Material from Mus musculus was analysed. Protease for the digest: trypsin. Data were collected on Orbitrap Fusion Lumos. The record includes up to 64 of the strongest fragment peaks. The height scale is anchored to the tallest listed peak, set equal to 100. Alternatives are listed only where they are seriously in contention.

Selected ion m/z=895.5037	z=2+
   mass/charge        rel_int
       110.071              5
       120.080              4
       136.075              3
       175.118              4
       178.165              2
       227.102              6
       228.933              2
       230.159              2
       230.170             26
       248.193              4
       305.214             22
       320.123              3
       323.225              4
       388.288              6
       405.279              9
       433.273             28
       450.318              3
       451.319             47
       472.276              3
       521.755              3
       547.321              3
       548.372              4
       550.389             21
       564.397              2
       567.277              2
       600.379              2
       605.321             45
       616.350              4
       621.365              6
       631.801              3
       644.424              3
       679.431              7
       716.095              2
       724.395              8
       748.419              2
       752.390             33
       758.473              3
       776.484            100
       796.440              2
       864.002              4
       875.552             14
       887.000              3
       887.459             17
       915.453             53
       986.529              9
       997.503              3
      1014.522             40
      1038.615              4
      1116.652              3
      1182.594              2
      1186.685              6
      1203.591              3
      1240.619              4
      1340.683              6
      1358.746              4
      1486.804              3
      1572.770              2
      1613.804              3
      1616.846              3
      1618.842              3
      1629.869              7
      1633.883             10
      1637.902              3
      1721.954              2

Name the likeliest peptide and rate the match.
(+304.21)-QGDFYVPEVK(+304.21) [confident]

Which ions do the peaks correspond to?
776.484: y4, 915.453: b5, 451.319: y1, 605.321: b3, 1014.522: b6, 752.390: b4, 433.273: b1, 305.214: cleaved tag, 550.389: y2, 887.459: a5, 875.552: y5, 986.529: a6, 405.279: a1, 724.395: a4, 679.431: y3, 227.102: int(PE), 1240.619: b8, 1038.615: y6, 120.080: Imm-F, 320.123: int(GDF), 997.503: b6-NH3, 136.075: Imm-Y, 758.473: y4-H2O

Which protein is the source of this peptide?
Testis-expressed protein 264 homolog (Tex264, E9Q137), residues 187 to 196.